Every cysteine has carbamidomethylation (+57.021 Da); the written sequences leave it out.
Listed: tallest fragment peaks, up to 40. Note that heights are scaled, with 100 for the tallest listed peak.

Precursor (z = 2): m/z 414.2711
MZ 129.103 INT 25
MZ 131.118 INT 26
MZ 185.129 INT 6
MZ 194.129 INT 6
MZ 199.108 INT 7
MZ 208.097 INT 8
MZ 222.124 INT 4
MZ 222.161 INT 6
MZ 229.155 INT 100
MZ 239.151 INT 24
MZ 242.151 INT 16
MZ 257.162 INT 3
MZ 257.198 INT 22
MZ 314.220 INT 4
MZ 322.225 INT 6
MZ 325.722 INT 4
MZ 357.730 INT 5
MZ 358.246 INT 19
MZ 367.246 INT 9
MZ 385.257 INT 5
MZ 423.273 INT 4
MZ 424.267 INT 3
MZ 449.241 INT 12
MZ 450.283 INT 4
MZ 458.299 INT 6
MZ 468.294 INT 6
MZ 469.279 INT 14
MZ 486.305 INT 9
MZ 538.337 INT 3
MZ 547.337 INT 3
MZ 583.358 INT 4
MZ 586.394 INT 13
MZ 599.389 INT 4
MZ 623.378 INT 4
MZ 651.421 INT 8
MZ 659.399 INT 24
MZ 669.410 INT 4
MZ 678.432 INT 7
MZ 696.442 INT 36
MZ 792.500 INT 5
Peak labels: 229.155 -> y2; 242.151 -> b2; 357.730 -> y6 2+; 358.246 -> internal-KKT; 385.257 -> internal-QKK; 458.299 -> y4; 486.305 -> internal-QKKT; 586.394 -> y5; 599.389 -> b5; 678.432 -> b6-H2O; 696.442 -> b6
Proposed peptide: IQKKTPL (confident)
Formula: C38H70N10O10; Intensity explained: 46%; Cleavages seen: 5 of 6; Measured neutral mass: 826.528 Da

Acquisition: Source species: Caenorhabditis elegans. Sample conditions: strain: syp-4::ha(ie29); gfp::cosa-1(meIs8); genotype: HA-tagged SYP-4, GFP-tagged COSA-1; material: meiotic nuclei from germline; time: young adult (48 hours after L1); medium: peptone-enriched nematode growth medium with E. coli OP50; treatment: bait: anti-HA antibody (SYP-4::HA); extract: anti-HA immunoprecipitation, in-gel digestion. Protease for the digest: chymotrypsin.